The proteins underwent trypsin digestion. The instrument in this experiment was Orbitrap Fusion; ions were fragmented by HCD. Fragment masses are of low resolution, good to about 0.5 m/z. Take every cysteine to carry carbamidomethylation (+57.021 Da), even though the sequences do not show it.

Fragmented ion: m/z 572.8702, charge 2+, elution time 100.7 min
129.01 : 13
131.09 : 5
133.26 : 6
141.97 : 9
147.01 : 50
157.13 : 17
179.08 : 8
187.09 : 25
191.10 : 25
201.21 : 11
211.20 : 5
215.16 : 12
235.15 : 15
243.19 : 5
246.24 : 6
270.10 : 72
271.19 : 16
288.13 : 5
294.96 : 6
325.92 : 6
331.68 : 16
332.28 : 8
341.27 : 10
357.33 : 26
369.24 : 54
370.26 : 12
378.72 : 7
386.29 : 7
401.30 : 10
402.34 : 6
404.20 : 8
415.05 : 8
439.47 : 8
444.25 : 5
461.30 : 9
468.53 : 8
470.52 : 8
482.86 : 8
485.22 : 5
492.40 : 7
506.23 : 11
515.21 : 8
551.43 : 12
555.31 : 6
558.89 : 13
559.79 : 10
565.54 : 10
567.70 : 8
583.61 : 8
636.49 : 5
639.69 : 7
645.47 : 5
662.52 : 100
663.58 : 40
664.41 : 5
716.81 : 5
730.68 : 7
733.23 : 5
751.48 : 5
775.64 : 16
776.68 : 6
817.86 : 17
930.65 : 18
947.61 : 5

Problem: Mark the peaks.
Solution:
y1	147.01
y3	357.33
y4	470.52
y5	583.61
y8	930.65
b2	215.16
y2-17	243.19
a2	187.09

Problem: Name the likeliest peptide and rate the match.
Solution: LTLSFLLPLK - high, 99%

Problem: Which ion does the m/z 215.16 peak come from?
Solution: Ion b2 is the peak at m/z 215.16: the first 2 residues (LT), charge 1+.